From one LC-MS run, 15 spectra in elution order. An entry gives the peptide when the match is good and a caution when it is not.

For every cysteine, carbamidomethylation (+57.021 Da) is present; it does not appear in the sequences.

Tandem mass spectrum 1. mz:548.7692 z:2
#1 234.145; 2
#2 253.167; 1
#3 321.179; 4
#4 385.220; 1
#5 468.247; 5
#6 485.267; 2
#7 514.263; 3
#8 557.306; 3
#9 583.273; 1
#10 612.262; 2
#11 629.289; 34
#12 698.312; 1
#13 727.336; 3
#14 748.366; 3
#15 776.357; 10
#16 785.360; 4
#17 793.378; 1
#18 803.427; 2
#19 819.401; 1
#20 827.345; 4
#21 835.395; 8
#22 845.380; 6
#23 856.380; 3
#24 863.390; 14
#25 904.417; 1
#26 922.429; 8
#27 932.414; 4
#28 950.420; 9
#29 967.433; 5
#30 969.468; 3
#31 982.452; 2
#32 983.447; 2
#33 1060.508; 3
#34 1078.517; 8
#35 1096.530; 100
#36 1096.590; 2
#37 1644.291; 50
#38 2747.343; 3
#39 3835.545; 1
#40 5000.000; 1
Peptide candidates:
- IRDEDFSSK (confidence 50%)
- LRDEDFSSK (confidence 50%)
Neutral mass: 1095.524 Da
Marked peaks, taking the likeliest candidate: 1096.53 = precursor; 629.29 = b5; 863.39 = b7; 776.36 = b6; 950.42 = b8; 835.40 = a7; 922.43 = a8; 845.38 = b7-H2O; 468.25 = y4; 321.18 = y3; 932.41 = b8-H2O; 827.35 = y7; 748.37 = a6; 514.26 = b4; 234.15 = y2; 612.26 = b5-NH3; 983.45 = y8; 583.27 = y5; 385.22 = b3; 253.17 = b2-NH3

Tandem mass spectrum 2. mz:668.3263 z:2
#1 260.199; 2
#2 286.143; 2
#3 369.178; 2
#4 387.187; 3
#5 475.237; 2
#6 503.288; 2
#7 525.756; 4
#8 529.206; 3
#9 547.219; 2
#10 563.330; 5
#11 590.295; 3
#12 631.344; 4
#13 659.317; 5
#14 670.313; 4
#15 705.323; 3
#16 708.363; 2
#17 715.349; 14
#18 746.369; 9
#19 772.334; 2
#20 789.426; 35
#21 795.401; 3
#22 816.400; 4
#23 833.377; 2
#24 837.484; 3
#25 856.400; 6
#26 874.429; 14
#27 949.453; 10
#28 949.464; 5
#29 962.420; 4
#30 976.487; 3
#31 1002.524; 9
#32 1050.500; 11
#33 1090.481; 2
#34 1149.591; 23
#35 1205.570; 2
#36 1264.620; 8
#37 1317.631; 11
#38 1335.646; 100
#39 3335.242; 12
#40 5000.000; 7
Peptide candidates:
- ADFKQDQENLK (confidence 90%)
Precursor mass error: -6.4 ppm | Neutral mass: 1334.638 Da
Marked peaks: 1149.59 = y9; 874.43 = y7; 1002.52 = y8; 746.37 = y6; 1264.62 = y10; 631.34 = y5; 962.42 = b8; 590.30 = b5; 705.32 = b6; 833.38 = b7; 503.29 = y4; 260.20 = y2

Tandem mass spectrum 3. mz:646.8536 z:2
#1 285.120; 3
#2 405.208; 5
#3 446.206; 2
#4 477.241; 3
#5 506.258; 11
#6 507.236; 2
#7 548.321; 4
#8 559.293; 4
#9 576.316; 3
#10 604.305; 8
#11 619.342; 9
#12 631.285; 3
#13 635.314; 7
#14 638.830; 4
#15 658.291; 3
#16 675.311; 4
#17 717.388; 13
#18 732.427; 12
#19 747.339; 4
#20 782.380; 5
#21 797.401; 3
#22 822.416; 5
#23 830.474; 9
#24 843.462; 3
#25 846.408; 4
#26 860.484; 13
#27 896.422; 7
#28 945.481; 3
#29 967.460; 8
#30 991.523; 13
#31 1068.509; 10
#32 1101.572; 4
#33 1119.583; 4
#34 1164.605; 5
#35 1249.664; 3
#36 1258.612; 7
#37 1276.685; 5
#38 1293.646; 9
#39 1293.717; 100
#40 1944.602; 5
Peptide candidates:
- KGNYILSAGVDR (confidence 90%)
Precursor mass error: +3.2 ppm | Neutral mass: 1291.693 Da
Marked peaks: 717.39 = y7; 830.47 = y8; 604.31 = y6; 1164.61 = y11; 548.32 = a5; 559.29 = b5-NH3; 576.32 = b5; 446.21 = b4-NH3

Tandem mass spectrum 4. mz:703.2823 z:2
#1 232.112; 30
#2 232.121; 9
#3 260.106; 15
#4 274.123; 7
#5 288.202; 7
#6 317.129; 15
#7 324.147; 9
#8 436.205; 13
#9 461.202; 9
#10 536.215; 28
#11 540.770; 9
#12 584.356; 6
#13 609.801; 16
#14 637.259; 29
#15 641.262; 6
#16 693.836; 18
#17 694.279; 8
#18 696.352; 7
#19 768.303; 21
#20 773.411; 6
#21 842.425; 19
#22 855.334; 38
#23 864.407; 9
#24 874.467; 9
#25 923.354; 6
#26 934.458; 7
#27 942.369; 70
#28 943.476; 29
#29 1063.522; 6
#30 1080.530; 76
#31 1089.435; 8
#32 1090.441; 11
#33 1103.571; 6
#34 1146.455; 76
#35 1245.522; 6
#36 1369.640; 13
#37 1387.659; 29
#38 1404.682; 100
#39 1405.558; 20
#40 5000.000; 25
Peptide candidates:
- CVGFSSMTGDGCK (confidence 99%)
Precursor mass error: +2.0 ppm | Neutral mass: 1404.550 Da
Marked peaks: 1146.46 = y11; 942.37 = y9; 855.33 = y8; 232.11 = a2; 637.26 = y6; 536.22 = y5; 768.30 = y7; 1405.56 = precursor; 260.11 = b2; 317.13 = b3; 1090.44 = y10 13C; 1089.44 = y10; 694.28 = precursor-H2O 2+; 1245.52 = y12

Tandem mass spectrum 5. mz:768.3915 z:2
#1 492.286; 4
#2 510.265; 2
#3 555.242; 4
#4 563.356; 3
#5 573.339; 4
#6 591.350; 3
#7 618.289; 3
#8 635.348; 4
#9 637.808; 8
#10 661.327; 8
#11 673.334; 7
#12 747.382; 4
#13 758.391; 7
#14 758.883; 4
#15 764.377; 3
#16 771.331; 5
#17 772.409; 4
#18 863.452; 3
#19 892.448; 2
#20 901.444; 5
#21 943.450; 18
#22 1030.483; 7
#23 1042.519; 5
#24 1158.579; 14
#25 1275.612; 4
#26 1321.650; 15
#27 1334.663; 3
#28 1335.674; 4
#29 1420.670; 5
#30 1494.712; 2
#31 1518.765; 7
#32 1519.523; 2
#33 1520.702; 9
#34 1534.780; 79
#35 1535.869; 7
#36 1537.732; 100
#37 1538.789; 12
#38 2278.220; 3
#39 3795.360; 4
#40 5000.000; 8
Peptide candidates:
- TLYKEEVYTAYR (confidence 99%)
Precursor mass error: +1.1 ppm | Source protein: Uncharacterized protein (EDS130_LOCUS45731, A0A815AVD7) | Protein positions: 41-52 | Neutral mass: 1534.768 Da
Marked peaks: 1321.65 = y10; 1158.58 = y9; 661.33 = y10 2+; 1030.48 = y8; 673.33 = y5; 901.44 = y7; 635.35 = b5; 772.41 = y6; 764.38 = b6; 863.45 = b7; 510.27 = y4

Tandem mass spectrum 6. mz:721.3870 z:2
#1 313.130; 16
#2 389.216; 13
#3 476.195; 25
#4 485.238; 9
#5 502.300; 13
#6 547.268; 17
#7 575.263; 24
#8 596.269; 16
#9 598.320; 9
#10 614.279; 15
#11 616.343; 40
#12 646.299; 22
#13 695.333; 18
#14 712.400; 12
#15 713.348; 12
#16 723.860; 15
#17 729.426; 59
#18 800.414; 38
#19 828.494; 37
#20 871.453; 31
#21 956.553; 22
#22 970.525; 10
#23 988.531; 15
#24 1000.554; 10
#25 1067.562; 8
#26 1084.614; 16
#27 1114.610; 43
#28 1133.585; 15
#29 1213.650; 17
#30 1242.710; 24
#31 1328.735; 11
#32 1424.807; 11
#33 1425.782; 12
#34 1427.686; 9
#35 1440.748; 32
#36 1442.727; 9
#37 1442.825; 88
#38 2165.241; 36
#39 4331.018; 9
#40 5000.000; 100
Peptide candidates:
- EVEQQVLNIQNK (confidence 99%)
Precursor mass error: +1.5 ppm | Neutral mass: 1440.759 Da
Marked peaks: 729.43 = y6; 616.34 = y5; 828.49 = y7; 956.55 = y8; 695.33 = b6-H2O; 1213.65 = y10; 596.27 = b5-H2O; 1084.61 = y9; 614.28 = b5; 502.30 = y4; 389.22 = y3; 713.35 = b6; 712.40 = y6-NH3; 485.24 = int. VEQQ; 598.32 = y10-H2O 2+

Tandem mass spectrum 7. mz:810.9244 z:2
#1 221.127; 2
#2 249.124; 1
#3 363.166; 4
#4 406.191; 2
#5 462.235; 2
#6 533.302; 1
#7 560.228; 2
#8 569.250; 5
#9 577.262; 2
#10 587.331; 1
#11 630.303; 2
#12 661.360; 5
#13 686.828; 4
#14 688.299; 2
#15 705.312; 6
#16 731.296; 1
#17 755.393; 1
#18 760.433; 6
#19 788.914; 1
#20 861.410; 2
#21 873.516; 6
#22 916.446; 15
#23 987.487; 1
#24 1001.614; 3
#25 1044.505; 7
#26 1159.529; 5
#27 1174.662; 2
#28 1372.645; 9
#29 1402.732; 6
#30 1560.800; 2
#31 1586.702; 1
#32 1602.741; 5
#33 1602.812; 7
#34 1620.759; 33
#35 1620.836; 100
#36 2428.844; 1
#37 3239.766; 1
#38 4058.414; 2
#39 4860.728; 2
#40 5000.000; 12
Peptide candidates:
- AFNDGDKLVQTVASR (confidence 90%)
Precursor mass error: +4.6 ppm | Neutral mass: 1619.834 Da
Marked peaks: 1620.84 = precursor; 760.43 = y7; 1402.73 = y13; 873.52 = y8; 661.36 = y6; 1001.61 = y9; 861.41 = b8; 533.30 = y5; 731.30 = b7-NH3; 587.33 = y11 2+

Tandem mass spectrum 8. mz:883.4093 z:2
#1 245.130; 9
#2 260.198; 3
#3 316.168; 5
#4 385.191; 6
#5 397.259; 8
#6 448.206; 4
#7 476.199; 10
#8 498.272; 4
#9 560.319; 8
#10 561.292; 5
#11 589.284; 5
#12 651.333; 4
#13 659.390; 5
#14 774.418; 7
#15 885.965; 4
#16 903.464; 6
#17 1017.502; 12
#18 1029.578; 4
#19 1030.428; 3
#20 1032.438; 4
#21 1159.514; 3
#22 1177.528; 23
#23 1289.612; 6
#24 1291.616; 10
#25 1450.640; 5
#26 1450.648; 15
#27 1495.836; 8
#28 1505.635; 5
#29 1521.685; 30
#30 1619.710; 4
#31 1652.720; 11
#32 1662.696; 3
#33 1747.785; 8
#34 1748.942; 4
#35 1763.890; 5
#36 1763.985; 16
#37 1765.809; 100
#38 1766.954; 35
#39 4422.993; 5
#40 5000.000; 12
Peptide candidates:
- LMACICNEDVYHLK (confidence 99%)
Precursor mass error: +2.4 ppm | Neutral mass: 1764.804 Da
Marked peaks: 1765.81 = precursor; 1521.69 = y12; 1177.53 = y9; 1450.65 = y11; 1017.50 = y8; 1652.72 = y13; 476.20 = b4; 245.13 = b2; 560.32 = y4; 397.26 = y3; 774.42 = y6; 903.46 = y7; 589.28 = b5; 659.39 = y5; 561.29 = a5; 316.17 = b3; 448.21 = a4; 1619.71 = b13; 1159.51 = y9-H2O; 260.20 = y2

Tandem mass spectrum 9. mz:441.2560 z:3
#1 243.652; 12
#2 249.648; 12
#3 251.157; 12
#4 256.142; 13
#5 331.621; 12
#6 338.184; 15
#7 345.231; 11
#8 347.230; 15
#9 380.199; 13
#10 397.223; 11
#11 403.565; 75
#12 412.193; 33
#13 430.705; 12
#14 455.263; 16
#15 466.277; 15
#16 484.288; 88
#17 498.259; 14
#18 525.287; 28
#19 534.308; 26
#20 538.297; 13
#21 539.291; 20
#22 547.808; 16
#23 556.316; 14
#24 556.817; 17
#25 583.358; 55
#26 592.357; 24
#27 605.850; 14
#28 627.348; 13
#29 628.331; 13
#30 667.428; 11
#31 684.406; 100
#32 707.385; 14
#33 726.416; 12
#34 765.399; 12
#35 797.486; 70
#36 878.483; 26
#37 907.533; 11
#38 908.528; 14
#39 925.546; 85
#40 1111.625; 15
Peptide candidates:
- LPWQITVHLSK (confidence 90%)
Precursor mass error: -7.0 ppm | Neutral mass: 1320.746 Da
Marked peaks: 684.41 = y6; 484.29 = y4; 925.55 = y8; 403.57 = y10 3+; 797.49 = y7; 583.36 = y5; 525.29 = b4; 556.82 = y9 2+ 13C; 547.81 = y9-NH3 2+; 1111.63 = y9; 347.23 = y3; 338.18 = int. TVH; 466.28 = y4-H2O; 908.53 = y8-NH3; 556.32 = y9 2+; 907.53 = y8-H2O; 397.22 = b3

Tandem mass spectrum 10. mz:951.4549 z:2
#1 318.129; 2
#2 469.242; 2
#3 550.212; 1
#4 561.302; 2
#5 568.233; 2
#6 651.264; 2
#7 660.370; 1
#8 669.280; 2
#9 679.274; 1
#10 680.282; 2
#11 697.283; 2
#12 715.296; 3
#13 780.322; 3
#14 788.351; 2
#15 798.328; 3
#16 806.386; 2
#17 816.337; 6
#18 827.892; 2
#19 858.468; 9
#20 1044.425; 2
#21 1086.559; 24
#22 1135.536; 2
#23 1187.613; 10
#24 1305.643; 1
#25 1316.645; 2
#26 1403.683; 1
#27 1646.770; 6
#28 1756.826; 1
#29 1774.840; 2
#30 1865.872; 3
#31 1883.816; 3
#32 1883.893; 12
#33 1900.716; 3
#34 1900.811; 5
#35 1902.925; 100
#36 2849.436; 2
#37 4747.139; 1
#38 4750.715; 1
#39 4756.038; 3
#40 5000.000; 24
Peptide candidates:
- TFSYSETPMPTVDVATR (confidence 90%)
Precursor mass error: +4.0 ppm | Neutral mass: 1900.895 Da
Marked peaks: 1086.56 = y10; 1187.61 = y11; 858.47 = y8; 816.34 = b7; 715.30 = b6; 798.33 = b7-H2O; 1044.43 = b9; 788.35 = a7; 568.23 = b5-H2O; 561.30 = y5; 1316.65 = y12; 318.13 = int. SET; 697.28 = b6-H2O; 660.37 = y6; 1403.68 = y13

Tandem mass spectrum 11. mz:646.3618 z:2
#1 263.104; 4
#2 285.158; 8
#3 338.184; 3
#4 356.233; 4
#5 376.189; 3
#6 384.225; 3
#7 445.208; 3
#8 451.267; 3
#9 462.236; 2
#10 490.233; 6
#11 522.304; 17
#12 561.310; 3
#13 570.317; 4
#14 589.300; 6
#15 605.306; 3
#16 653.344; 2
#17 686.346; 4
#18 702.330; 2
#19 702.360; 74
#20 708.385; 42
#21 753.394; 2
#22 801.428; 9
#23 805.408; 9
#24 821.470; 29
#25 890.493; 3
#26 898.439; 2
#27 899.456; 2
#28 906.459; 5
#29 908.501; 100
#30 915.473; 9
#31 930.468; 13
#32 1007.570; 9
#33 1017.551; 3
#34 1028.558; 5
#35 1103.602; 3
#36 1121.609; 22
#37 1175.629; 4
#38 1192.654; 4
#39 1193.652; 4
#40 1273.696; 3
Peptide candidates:
- VANVSLWALYR (confidence 99%)
Precursor mass error: +0.5 ppm | Neutral mass: 1290.709 Da
Marked peaks: 908.50 = y7; 708.39 = y5; 821.47 = y6; 1121.61 = y9; 522.30 = y4; 1007.57 = y8; 285.16 = b3; 1175.63 = y10-NH3; 1193.65 = y10 13C; 1192.65 = y10; 451.27 = y3; 1103.60 = y9-H2O; 561.31 = y9 2+; 338.18 = y2; 890.49 = y7-H2O; 384.23 = b4; 753.39 = b7-NH3

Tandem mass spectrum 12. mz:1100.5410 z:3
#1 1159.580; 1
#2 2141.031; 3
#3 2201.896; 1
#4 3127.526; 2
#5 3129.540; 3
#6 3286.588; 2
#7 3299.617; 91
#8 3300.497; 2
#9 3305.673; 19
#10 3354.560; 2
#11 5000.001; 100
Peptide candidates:
- TAPSYILCTHEKPDVWIEPNDSCIVQVK (confidence 60%)
Neutral mass: 3298.601 Da
Marked peaks: 3299.62 = precursor; 2141.03 = b18; 3127.53 = y26; 1159.58 = y10

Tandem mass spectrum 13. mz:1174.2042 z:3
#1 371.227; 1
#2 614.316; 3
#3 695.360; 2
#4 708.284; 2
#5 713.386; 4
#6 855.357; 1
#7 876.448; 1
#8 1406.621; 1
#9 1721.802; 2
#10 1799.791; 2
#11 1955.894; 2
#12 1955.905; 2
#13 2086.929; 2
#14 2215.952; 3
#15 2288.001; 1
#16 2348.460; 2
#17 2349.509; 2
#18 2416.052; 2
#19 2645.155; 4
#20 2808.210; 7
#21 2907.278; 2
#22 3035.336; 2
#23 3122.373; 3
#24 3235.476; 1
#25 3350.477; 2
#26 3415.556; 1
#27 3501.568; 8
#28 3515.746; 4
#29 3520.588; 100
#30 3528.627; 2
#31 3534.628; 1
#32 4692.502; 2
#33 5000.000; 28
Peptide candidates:
- VADISQVYTQEAEMRPLGCCMILFGMDEEK (confidence 90%)
Precursor mass error: +1.6 ppm | Neutral mass: 3519.591 Da
Marked peaks: 3520.59 = precursor; 2808.21 = y23; 713.39 = b7; 2645.16 = y22; 3122.37 = y26; 2215.95 = y18; 614.32 = b6; 1955.89 = y16; 2907.28 = y24; 3350.48 = y28; 1721.80 = b15; 3035.34 = y25; 2086.93 = y17; 2416.05 = y20; 1799.79 = y15; 708.28 = y6; 695.36 = b7-H2O; 3235.48 = y27; 855.36 = y7; 876.45 = b8

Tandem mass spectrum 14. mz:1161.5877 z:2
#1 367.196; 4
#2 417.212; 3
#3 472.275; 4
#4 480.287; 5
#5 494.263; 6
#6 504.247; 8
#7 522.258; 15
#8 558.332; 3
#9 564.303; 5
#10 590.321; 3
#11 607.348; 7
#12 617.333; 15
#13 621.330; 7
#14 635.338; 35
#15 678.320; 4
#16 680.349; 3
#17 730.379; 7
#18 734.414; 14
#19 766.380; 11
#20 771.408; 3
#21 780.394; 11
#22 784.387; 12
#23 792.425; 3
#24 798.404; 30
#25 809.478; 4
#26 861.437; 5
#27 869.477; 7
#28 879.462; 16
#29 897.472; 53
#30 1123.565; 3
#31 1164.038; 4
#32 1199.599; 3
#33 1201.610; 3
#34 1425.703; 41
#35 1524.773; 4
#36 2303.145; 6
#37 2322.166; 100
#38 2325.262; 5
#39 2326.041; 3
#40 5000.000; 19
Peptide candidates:
- YASSLIYVPEPWSVYSLYGK (confidence 90%)
Precursor mass error: -0.5 ppm | Neutral mass: 2321.161 Da
Marked peaks: 2322.17 = precursor; 897.47 = b8; 1425.70 = y12; 635.34 = b6; 798.40 = b7; 879.46 = b8-H2O; 522.26 = b5; 617.33 = b6-H2O; 780.39 = b7-H2O; 504.25 = b5-H2O; 730.38 = y6; 869.48 = a8; 607.35 = a6; 494.26 = a5; 480.29 = y4; 367.20 = y3; 1524.77 = y13; 1199.60 = y10; 1123.57 = b10

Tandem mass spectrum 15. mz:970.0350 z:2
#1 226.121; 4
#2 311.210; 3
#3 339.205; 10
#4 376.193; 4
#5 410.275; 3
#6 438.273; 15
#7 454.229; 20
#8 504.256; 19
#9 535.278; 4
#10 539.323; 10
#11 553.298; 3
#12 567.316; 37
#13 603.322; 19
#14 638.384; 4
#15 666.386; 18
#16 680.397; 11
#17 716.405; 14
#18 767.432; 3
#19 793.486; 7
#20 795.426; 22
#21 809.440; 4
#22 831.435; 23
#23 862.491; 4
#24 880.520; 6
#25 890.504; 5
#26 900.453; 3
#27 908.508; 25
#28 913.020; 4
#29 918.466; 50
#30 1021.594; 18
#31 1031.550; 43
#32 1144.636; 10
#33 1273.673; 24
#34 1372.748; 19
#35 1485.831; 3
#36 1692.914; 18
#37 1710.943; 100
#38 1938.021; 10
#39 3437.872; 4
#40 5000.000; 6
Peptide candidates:
- DLPQIVELLSDIVQNSR (confidence 99%)
Precursor mass error: +6.8 ppm | Neutral mass: 1938.055 Da
Marked peaks: 1710.94 = y15; 918.47 = y8; 1031.55 = y9; 567.32 = b5; 908.51 = b8; 1273.67 = y11; 831.44 = y7; 795.43 = b7; 454.23 = b4; 1372.75 = y12; 504.26 = y4; 603.32 = y5; 666.39 = b6; 1692.91 = y15-H2O; 1021.59 = b9; 438.27 = int. PQIV; 716.41 = y6; 680.40 = int. PQIVEL; 339.21 = int. LPQ; 539.32 = a5; 1144.64 = y10; 880.52 = a8; 890.50 = b8-H2O; 226.12 = int. PQ; 376.19 = y3; 638.38 = a6; 900.45 = y8-H2O; 767.43 = a7; 1485.83 = y13

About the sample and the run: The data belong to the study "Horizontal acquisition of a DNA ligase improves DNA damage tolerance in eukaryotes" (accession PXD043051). Material from Adineta vaga was analysed. Experimental condition: material: whole animal soluble protein extract. Digest: trypsin. The instrument in this experiment was timsTOF Pro.